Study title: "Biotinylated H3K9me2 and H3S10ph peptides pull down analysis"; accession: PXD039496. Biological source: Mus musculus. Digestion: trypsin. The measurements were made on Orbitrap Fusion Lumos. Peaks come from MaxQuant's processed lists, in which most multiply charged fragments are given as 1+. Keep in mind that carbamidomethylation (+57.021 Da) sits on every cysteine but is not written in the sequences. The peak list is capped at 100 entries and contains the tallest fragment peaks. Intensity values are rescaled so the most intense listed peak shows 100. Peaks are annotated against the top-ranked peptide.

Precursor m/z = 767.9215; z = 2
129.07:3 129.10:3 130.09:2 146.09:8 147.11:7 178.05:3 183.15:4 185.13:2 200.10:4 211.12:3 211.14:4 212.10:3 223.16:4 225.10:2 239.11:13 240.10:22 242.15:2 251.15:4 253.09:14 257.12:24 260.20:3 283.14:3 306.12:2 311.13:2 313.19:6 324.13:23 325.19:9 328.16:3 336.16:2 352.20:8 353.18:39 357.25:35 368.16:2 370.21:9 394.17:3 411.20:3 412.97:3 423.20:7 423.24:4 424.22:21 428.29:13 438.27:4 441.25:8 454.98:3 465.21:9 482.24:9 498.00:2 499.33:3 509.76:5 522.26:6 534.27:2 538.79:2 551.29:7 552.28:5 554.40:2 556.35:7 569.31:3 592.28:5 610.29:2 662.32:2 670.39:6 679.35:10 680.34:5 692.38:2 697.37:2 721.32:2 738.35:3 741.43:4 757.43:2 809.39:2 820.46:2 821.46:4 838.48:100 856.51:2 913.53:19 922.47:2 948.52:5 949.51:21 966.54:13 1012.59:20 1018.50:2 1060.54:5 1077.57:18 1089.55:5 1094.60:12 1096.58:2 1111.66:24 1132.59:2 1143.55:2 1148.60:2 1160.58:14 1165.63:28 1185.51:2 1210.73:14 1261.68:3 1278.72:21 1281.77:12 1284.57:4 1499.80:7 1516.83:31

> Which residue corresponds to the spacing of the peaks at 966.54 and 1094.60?
The match is glutamine (Q): gap 128.06, residue mass 128.06.

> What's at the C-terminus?
K, that is, lysine.

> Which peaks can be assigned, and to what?
147.11: y1, 260.20: y2, 357.25: y3, 428.29: y4, 499.33: y5, 556.35: y6, 670.39: y7, 741.43: y8, 838.48: y9, 966.54: y10, 1094.60: y11, 1165.63: y12, 1278.72: y13, 257.12: b2, 370.21: b3, 441.25: b4, 569.31: b5, 697.37: b6, 129.10: y1-H2O, 130.09: y1-NH3, 821.46: y9-NH3, 949.51: y10-NH3, 1077.57: y11-NH3, 1148.60: y12-NH3, 1261.68: y13-NH3, 239.11: b2-H2O, 240.10: b2-NH3, 352.20: b3-H2O, 353.18: b3-NH3, 424.22: b4-NH3, 551.29: b5-H2O, 552.28: b5-NH3, 679.35: b6-H2O, 680.34: b6-NH3, 1018.50: b10-H2O, 1089.55: b11-H2O, 1160.58: b12-H2O, 129.07: int GA, 183.15: int PL-CO, 185.13: int LA, 200.10: int AQ, 211.14: int PL, 242.15: int QL, 283.14: int PAN, 313.19: int QLA, 328.16: int AQQ, 411.20: int QPAN, 482.24: int PANGAA

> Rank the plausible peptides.
QQLAQQPANGAAPLK, firm, 99%

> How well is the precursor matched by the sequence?
Calculated m/z 767.9204 implies an error of +1.4 ppm.